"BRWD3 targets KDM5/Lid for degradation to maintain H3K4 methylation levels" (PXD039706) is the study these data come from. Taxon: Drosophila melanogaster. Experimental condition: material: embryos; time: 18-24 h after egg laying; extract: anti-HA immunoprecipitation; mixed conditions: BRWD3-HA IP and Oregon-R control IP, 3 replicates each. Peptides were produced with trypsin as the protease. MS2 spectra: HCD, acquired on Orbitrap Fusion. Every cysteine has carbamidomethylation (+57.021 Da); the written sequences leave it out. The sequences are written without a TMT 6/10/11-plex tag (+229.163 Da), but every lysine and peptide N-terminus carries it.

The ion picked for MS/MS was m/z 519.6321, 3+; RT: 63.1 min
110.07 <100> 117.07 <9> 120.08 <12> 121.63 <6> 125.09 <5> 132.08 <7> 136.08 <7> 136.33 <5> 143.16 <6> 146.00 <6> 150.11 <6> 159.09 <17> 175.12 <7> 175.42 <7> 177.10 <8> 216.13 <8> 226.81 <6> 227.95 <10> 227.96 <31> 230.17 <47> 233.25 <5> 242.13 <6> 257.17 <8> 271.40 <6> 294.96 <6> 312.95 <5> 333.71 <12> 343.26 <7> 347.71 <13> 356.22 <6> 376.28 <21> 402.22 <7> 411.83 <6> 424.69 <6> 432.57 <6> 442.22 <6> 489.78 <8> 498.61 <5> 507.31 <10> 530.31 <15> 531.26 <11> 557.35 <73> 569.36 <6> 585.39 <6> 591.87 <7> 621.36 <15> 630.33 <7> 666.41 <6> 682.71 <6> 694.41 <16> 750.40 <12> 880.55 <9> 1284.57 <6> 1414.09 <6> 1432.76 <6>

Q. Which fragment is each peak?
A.
mz,ion
110.07,immonium H
557.35,b3
230.17,intact tag
376.28,y1
694.41,b4
621.36,y3
347.71,b4 2+
750.40,y4
507.31,y2
343.26,b1
666.41,a4

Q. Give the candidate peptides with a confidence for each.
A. LVDHLENMK
Probability correct: 99%
Other contenders: -

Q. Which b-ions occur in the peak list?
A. b1, b3 and b4.

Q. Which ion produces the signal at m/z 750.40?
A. m/z 750.40 is labelled y4, which refers to the last 4 residues (ENMK), charge 1+.

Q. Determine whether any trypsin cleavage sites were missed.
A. No missed sites.